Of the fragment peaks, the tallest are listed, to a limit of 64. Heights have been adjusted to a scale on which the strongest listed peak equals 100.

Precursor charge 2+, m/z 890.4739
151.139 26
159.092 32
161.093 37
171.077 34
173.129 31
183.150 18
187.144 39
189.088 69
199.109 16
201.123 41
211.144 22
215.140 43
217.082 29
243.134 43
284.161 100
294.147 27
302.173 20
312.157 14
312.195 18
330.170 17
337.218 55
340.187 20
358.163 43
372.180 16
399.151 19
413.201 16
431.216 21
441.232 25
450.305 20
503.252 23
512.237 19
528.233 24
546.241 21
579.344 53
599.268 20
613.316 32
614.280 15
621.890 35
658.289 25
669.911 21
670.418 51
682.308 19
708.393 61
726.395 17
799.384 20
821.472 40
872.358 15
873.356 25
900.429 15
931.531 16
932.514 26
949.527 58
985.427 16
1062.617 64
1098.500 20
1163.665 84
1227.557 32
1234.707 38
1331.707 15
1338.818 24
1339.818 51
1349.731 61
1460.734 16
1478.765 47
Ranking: {"TSLEDATLQIEELWK(+4)": "very strong, 99%"}
Intensity explained: 66%
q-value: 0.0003
From protein: PMS1 protein homolog 1 (PMS1, P54277)
Location: 596-610
Taxon: Homo sapiens
Neutral mass: 1778.933 Da
Order not shown by the fragments: T1-S2
Matched peaks: 151.139 is y1, 159.092 is immonium W, 161.093 is a2, 171.077 is b2-18, 173.129 is SL-28 internal, 187.144 is TL-28 internal, 189.088 is b2, 201.123 is SL internal, 215.140 is TL internal, 243.134 is LE internal, 284.161 is b3-18, 302.173 is b3, 312.157 is SLE-18 internal, 330.170 is SLE internal, 337.218 is y2, 358.163 is LED internal, 372.180 is IEE internal, 413.201 is b4-18, 431.216 is b4, 450.305 is y3, 528.233 is b5-18, 546.241 is b5, 579.344 is y4, 599.268 is b6-18, 708.393 is y5, 821.472 is y6, 931.531 is y7-18, 932.514 is y7-17, 949.527 is y7, 1062.617 is y8, 1163.665 is y9, 1234.707 is y10, 1331.707 is y11-18, 1349.731 is y11, 1478.765 is y12

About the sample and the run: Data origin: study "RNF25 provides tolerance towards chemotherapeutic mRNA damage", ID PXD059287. The analysed material came from Homo sapiens. Sample details: strain: HAP1; material: cells; dose: 5 µM; time: 4 hours; extract: diGly (ubiquitin remnant) peptide enrichment. Enzyme used for proteolysis: trypsin. The fragmentation method was HCD, and the measurements were made on Q Exactive Plus.